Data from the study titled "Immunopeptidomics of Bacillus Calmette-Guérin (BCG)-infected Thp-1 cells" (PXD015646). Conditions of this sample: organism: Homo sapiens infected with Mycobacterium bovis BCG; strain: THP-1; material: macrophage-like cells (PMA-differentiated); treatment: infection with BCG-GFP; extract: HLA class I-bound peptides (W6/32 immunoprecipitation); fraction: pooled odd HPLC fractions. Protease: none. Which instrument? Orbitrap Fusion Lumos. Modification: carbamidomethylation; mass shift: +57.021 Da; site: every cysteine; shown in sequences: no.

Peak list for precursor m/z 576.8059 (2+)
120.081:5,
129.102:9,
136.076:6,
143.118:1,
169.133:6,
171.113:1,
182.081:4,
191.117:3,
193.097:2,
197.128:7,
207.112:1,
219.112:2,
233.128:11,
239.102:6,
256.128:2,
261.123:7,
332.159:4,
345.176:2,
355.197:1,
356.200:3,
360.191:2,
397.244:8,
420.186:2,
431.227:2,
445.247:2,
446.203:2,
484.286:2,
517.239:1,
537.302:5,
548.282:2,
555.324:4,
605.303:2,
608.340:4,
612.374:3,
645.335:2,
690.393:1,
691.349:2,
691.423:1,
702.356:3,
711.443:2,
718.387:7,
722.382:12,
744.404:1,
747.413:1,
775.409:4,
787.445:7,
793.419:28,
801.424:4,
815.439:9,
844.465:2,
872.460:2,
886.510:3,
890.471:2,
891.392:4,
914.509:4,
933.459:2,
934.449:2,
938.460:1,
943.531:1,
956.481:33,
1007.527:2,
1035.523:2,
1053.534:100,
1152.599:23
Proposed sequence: VPYANAKGIGY (99%)
PTMs: none | Monoisotopic mass: 1151.5975 Da | Precursor error: -0.2 ppm | Explained intensity: 71% | Backbone bonds with an ion: 10 of 10 | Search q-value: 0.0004 | Stretches of unproven order: none
Assigned peaks:
| m/z | ion |
|---|---|
| 136.076 | Y immonium |
| 143.118 | internal GI-CO |
| 169.133 | a(2) |
| 171.113 | internal GI |
| 182.081 | y(1) |
| 197.128 | b(2) |
| 233.128 | internal PY-CO |
| 239.102 | y(2) |
| 261.123 | internal PY |
| 332.159 | internal PYA |
| 360.191 | b(3) |
| 420.186 | internal YANA |
| 431.227 | b(4) |
| 446.203 | internal PYAN |
| 517.239 | internal PYANA |
| 537.302 | y(5) |
| 608.340 | y(6) |
| 645.335 | internal PYANAK |
| 722.382 | y(7) |
| 744.404 | b(7) |
| 793.419 | y(8) |
| 801.424 | b(8) |
| 886.510 | a(9) |
| 914.509 | b(9) |
| 956.481 | y(9) |
| 1053.534 | y(10) |
| 1152.599 | precursor |